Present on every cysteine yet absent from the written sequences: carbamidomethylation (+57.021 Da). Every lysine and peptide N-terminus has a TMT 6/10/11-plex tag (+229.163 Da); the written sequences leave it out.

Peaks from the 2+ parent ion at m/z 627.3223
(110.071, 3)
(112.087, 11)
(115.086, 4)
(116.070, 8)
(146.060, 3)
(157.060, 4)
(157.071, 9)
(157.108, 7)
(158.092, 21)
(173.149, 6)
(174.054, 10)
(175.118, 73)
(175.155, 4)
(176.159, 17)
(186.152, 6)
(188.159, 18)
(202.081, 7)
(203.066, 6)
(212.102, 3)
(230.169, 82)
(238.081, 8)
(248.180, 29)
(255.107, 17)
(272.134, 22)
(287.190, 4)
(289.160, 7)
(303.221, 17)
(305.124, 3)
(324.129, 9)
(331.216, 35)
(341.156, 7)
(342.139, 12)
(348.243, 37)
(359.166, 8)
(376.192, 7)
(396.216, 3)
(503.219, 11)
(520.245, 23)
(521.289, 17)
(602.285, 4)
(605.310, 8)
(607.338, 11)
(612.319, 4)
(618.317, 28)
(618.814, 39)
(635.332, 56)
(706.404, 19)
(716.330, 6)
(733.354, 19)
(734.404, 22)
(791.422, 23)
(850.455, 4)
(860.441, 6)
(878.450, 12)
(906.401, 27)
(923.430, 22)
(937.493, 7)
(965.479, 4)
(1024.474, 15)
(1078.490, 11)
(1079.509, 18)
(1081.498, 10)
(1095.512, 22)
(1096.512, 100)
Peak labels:
175.118	y1 +R
289.160	y2 +N
376.192	y3 +S
520.245	y5 +GS
733.354	y7 +NV
923.430	y8 +W[+3.9949]
331.216	b1 +T
521.289	b2 +W[+3.9949]
635.332	b3 +N
734.404	b4 +V
791.422	b5 +G
878.450	b6 +S
965.479	b7 +S
157.108	y1-H2O
158.092	y1-NH3
272.134	y2-NH3
359.166	y3-NH3
503.219	y5-NH3
602.285	y6-NH3
716.330	y7-NH3
906.401	y8-NH3
860.441	b6-H2O
303.221	a1
607.338	a3
706.404	a4
850.455	a6
937.493	a7
618.317	precursor-H2O++
618.814	precursor-NH3++
202.081	int. SN
305.124	int. W[+3.9949]N
112.087	imm R-NH3
230.169	whole tag
Top hit: TW[+3.9949]NVGSSNR
Probability correct: 0.90
Modifications: oxidation to kynurenine on W2
Theoretical neutral mass: 1252.6363 Da
Protein: Phosphatidylinositol 3-kinase regulatory subunit alpha (Pik3r1, P26450)
Taxon: Mus musculus

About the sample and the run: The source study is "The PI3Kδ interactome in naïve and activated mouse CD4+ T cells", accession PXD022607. The sample analysed here came from Mus musculus. Sample details: material: CD4+ T cell blasts; extract: streptavidin affinity purification; mixed: p110δ-AviTag vs control pull-down, unstimulated vs TCR-stimulated. Proteins were digested with trypsin. Spectra were acquired by HCD fragmentation; the instrument was Q Exactive Plus.